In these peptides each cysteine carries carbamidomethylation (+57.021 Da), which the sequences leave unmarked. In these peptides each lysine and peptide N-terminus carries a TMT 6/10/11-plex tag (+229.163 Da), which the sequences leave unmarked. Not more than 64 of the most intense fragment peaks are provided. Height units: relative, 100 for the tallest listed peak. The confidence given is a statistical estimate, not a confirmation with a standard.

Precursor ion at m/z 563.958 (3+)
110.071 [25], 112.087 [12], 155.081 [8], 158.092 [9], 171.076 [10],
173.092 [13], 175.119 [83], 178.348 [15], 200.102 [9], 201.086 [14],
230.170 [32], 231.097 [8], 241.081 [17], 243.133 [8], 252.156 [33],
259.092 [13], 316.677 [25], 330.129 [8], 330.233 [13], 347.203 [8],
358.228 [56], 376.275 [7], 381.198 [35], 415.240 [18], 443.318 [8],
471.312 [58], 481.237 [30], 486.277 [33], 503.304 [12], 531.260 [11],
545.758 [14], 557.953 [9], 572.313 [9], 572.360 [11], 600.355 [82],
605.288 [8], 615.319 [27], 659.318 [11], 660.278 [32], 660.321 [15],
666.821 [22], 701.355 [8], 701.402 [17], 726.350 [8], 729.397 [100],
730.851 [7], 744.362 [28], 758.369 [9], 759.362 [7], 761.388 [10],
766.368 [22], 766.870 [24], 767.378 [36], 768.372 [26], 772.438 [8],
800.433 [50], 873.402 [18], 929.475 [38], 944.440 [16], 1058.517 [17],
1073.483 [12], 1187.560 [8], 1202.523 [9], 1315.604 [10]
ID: QLEEAEEESQRI
Certainty: good, 90%
PTMs: only the fixed ones; Formula: C67[13C]4H117N18[15N]O28; Calculated monoisotopic mass: 1688.8420 Da; Matched intensity: 63%; Peptide ends: one end was not made by the enzyme; Order not shown by the fragments: S9-I12
Fragment assignments: 316.677 y(5)++; 761.388 y(6)+; 381.198 y(6)++; 481.237 y(8)++; 545.758 y(9)++; 666.821 y(11)++; 358.228 b(1)+; 471.312 b(2)+; 600.355 b(3)+; 729.397 b(4)+; 800.433 b(5)+; 929.475 b(6)+; 1058.517 b(7)+; 1187.560 b(8)+; 615.319 y(5)-NH3+; 744.362 y(6)-NH3+; 873.402 y(7)-NH3+; 944.440 y(8)-NH3+; 1073.483 y(9)-NH3+; 1202.523 y(10)-NH3+; 1315.604 y(11)-NH3+; 330.233 a(1)+; 443.318 a(2)+; 572.360 a(3)+; 701.402 a(4)+; 772.438 a(5)+; 557.953 precursor-H2O+++; 173.092 int. EA-CO; 201.086 int. EA; 231.097 int. EE-CO; 241.081 int. EE-H2O; 243.133 int. LE; 259.092 int. EE; 330.129 int. EEA; 112.087 imm(R-NH3); 230.170 tag ion

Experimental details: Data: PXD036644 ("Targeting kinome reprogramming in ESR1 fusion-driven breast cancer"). Organisms in this study: Homo sapiens and Mus musculus. Sample conditions: material: patient-derived xenograft tumor; clinical group: ER-positive breast cancer; fraction: 04. The protease here was trypsin. The fragmentation method was HCD, and the measurements were made on LTQ Orbitrap.